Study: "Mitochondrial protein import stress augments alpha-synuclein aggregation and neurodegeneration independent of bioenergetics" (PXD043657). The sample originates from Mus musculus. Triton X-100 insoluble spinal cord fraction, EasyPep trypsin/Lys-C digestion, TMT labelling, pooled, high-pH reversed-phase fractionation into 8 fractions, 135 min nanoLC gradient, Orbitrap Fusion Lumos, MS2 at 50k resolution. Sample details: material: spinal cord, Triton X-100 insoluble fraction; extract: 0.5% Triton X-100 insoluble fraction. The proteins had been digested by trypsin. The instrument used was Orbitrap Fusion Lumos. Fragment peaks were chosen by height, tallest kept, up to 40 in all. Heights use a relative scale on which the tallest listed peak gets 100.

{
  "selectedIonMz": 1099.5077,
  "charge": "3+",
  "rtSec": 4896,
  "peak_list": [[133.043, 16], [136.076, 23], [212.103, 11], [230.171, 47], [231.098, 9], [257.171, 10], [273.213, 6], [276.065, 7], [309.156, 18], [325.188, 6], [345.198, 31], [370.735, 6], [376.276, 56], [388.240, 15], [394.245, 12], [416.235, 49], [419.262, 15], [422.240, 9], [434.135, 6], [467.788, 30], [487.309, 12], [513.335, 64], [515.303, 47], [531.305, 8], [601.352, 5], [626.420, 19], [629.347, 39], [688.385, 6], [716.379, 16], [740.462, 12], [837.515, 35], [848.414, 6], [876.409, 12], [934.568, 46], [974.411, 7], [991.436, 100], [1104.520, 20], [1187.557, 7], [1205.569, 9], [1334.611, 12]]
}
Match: (tmt)-DAVNSC(cam)DITEYC(cam)TGDSGQC(cam)PPNLHK(tmt), 99%
Modified residues: a TMT 6/10/11-plex tag on the N-terminus, carbamidomethylation on C6, carbamidomethylation on C12, carbamidomethylation on C19 and a TMT 6/10/11-plex tag on K25
Error: +1.9 ppm
Matched intensity: 97%
Bonds covered: 16 of 24
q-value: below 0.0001
From protein: Disintegrin and metalloproteinase domain-containing protein 23 (Adam23, Q9R1V7)
Residues: 559-583
Organism: Mus musculus
Marked peaks: imm C(cam) (133.04), imm Y (136.08), internal PN (212.10), cleaved tag (230.17), internal TE (231.10), y2 2+ (257.17), internal C(cam)D (276.07), internal PPN (309.16), internal PNL (325.19), b1 (345.20), y4 2+ (370.74), y1 (376.28), a2 (388.24), b2 (416.24), y5 2+ (419.26), internal PPNL (422.24), internal C(cam)TGD (434.14), y6 2+ (467.79), a3 (487.31), y2 (513.34), b3 (515.30), a4 (601.35), y3 (626.42), b4 (629.35), a5 (688.39), b5 (716.38), y4 (740.46), y5 (837.52), a6 (848.41), b6 (876.41), y6 (934.57), b7-NH3 (974.41), b7 (991.44), b8 (1104.52), b9-H2O (1187.56), b9 (1205.57), b10 (1334.61)